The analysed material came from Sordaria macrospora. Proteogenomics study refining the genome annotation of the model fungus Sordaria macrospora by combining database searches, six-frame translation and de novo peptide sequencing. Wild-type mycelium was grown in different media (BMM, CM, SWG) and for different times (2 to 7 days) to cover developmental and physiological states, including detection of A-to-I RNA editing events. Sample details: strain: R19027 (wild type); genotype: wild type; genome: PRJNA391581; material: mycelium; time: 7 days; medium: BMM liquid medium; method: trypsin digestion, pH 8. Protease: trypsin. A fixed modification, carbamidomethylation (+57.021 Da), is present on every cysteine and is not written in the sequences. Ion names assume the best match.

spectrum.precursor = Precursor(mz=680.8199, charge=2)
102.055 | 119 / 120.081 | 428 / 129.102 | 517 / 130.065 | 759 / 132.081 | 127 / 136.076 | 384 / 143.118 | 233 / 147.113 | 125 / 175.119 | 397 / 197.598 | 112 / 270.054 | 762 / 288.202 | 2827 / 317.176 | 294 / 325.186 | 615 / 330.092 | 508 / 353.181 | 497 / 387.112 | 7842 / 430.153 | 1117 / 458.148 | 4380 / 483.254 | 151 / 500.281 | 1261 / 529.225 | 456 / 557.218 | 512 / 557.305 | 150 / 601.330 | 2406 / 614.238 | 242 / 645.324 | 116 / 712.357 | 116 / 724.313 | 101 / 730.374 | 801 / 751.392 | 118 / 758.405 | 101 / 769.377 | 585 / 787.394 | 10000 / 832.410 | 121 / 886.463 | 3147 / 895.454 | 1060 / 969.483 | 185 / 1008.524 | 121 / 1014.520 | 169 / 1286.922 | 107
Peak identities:
* 175.119 = y1
* 288.202 = y2
* 500.281 = y4
* 601.330 = y5
* 730.374 = y6
* 787.394 = y7
* 886.463 = y8
* 1014.520 = y10
* 483.254 = y4-NH3
* 712.357 = y6-H2O
* 769.377 = y7-H2O
* 102.055 = Imm-E
Proposed peptide: CWGAVGETPDLR
Posterior probability: 99%
Chemical formula: C58H89N17O19S
Intensity explained: 50%
Cleavages seen: 8 of 11
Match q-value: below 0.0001
Organism: Sordaria macrospora
Residues the ladder does not order: C1-W2, G3-A4, P9-D10